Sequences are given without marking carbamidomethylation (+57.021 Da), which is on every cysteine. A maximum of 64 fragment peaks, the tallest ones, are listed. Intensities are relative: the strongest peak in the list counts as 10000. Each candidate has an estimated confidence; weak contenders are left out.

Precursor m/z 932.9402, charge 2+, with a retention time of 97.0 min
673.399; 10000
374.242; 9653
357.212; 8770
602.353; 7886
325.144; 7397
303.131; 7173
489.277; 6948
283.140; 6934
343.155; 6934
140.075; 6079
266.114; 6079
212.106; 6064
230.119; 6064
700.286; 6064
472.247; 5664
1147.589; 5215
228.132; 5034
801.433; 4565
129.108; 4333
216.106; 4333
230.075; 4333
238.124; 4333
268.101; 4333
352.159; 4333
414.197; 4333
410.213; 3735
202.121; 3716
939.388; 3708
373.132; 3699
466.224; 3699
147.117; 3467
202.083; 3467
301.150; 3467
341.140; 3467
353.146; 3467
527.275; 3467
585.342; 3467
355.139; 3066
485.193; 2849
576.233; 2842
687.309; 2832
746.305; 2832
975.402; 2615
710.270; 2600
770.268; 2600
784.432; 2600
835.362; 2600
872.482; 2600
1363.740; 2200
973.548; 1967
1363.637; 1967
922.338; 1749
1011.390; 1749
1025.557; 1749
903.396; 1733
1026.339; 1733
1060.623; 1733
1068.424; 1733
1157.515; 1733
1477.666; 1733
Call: QTASNTDSSTAQAIDNLK (confidence 90%)
Theoretical neutral mass: 1863.8810 Da | Bonds covered: 8 of 17 | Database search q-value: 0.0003 | Residues the ladder does not order: Q1-A3, S4-D7, I14-D15, N16-K18
Annotated peaks:
673.399; 10000 "y6"
374.242; 9653 "y3"
357.212; 8770 "y3-NH3"
602.353; 7886 "y5"
325.144; 7397 "?"
303.131; 7173 "int. SNT"
489.277; 6948 "?"
283.140; 6934 "b3-H2O"
343.155; 6934 "?"
140.075; 6079 "?"
266.114; 6079 "?"
212.106; 6064 "b2-H2O"
230.119; 6064 "?"
700.286; 6064 "b7-H2O"
472.247; 5664 "y4-NH3"
1147.589; 5215 "y11"
228.132; 5034 "?"
801.433; 4565 "y7"
129.108; 4333 "?"
216.106; 4333 "?"
230.075; 4333 "?"
238.124; 4333 "?"
268.101; 4333 "?"
352.159; 4333 "?"
414.197; 4333 "int. AIDN"
410.213; 3735 "?"
202.121; 3716 "a2"
939.388; 3708 "?"
373.132; 3699 "?"
466.224; 3699 "?"
147.117; 3467 "?"
202.083; 3467 "?"
301.150; 3467 "b3"
341.140; 3467 "?"
353.146; 3467 "?"
527.275; 3467 "?"
585.342; 3467 "?"
355.139; 3066 "?"
485.193; 2849 "b5-NH3"
576.233; 2842 "?"
687.309; 2832 "?"
746.305; 2832 "?"
975.402; 2615 "b10-H2O"
710.270; 2600 "?"
770.268; 2600 "?"
784.432; 2600 "y7-NH3"
835.362; 2600 "?"
872.482; 2600 "y8"
1363.740; 2200 "?"
973.548; 1967 "y9"
1363.637; 1967 "?"
922.338; 1749 "?"
1011.390; 1749 "?"
1025.557; 1749 "?"
903.396; 1733 "?"
1026.339; 1733 "?"
1060.623; 1733 "?"
1068.424; 1733 "?"
1157.515; 1733 "?"
1477.666; 1733 "?"

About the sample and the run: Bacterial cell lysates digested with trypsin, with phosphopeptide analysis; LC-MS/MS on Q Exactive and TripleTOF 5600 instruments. Proteolysis was carried out with trypsin.